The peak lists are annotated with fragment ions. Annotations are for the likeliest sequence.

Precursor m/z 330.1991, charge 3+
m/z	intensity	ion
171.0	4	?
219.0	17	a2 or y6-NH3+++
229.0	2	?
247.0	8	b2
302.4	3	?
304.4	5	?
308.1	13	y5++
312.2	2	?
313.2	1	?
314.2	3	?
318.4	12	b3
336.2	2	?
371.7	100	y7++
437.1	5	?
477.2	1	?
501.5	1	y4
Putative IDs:
* DMAGLLK(+8)PK(+8) (99%)
Theoretical neutral mass: 987.5758 Da | Cleavages seen: 4 of 8 | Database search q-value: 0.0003 | Protein: Pyruvate carboxylase (pycA, A0A0H3JRU9) | Position in protein: 713-721 | Species: Staphylococcus aureus

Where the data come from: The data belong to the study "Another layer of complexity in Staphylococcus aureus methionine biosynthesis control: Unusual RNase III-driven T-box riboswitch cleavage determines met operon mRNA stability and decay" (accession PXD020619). Organism: Staphylococcus aureus subsp. aureus str. Newman. Recorded for this sample: strain: Newman; material: cells; medium: chemically defined medium without methionine; treatment: methionine addition after methionine deprivation; dose: 10 mM methionine. The proteins had been digested by trypsin. Fragment tolerance: 0.5 m/z.